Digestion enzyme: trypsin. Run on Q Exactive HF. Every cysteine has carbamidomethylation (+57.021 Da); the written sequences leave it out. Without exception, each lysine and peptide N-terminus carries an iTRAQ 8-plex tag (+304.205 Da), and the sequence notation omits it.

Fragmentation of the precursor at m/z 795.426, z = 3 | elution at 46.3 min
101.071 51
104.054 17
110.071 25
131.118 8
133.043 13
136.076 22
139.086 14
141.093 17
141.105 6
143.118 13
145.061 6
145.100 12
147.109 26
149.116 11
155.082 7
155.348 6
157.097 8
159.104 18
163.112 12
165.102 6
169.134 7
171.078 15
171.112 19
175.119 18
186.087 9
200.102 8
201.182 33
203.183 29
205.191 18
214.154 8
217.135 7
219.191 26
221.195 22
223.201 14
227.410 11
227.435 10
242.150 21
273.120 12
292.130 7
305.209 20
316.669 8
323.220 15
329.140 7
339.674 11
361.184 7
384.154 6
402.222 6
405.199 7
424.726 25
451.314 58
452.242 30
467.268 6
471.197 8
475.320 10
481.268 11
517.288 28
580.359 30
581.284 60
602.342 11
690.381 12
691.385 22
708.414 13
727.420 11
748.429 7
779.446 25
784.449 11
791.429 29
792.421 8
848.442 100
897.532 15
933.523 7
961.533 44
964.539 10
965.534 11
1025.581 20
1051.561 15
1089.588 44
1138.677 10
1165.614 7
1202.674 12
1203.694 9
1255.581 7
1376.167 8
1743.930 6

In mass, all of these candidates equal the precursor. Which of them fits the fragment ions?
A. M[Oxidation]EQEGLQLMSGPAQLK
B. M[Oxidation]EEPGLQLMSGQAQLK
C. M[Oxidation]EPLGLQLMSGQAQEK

The peptide is M[Oxidation]EPLGLQLMSGQAQEK (C).

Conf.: 0.99
Ions assigned: 101.071 (Q immonium); 104.054 (M immonium); 273.120 (int SGQ); 305.209 (tag ion); 451.314 (y1); 452.242 (b1); 517.288 (y7-H2O 2+); 580.359 (y2); 581.284 (b2); 691.385 (y3-NH3); 708.414 (y3); 727.420 (b4-CH4SO); 779.446 (y4); 784.449 (b5-CH4SO); 791.429 (b4); 848.442 (b5); 897.532 (b6-CH4SO); 961.533 (b6); 964.539 (y6); 965.534 (y6 M+1); 1025.581 (b7-CH4SO); 1051.561 (y7); 1089.588 (b7); 1138.677 (b8-CH4SO); 1202.674 (b8)